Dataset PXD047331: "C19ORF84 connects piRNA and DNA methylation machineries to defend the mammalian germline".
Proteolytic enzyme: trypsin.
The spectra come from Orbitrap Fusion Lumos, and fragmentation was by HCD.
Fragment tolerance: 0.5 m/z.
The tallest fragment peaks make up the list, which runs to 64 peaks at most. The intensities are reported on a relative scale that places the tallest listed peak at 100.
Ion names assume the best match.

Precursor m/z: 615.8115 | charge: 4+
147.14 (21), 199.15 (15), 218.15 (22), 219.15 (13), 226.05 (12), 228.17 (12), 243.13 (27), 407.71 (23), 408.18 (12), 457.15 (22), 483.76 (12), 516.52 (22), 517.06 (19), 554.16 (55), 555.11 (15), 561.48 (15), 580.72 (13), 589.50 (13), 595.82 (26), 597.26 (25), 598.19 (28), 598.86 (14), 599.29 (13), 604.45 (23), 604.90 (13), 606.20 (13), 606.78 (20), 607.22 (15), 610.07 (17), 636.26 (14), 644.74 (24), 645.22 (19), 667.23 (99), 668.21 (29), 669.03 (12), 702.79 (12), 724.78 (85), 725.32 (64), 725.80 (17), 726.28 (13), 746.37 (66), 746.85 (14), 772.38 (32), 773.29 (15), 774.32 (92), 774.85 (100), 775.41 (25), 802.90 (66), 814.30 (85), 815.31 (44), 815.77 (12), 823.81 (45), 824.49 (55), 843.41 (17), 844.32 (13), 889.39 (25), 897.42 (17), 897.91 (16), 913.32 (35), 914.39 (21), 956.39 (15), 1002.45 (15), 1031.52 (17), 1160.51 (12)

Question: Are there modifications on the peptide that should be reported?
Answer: Yep: carbamidomethylation on C10.

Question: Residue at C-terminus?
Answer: Lysine, written K.

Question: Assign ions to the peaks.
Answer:
- 147.14: y1+ +K
- 218.15: y2+ +A
- 772.38: y7+
- 843.41: y8+ +A
- 956.39: y9+ +L
- 1160.51: y11+ +GF
- 580.72: y11++
- 644.74: y12++ +Q
- 724.78: y13++ +C(+57.02)
- 774.85: y14++ +V
- 823.81: y15++ +V
- 897.42: y16++ +F
- 598.86: y16+++
- 554.16: b5+
- 667.23: b6+ +I
- 814.30: b7+ +F
- 407.71: b7++
- 913.32: b8+ +V
- 457.15: b8++
- 555.11: b5+ isotope
- 668.21: b6+ isotope
- 773.29: y7+ isotope
- 815.31: b7+ isotope
- 914.39: b8+ isotope

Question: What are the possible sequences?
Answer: {"HESAEIFVVC(+57.02)QGFLAPDKVDAK": "confident"}

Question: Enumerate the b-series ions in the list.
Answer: b5, b6, b7 and b8.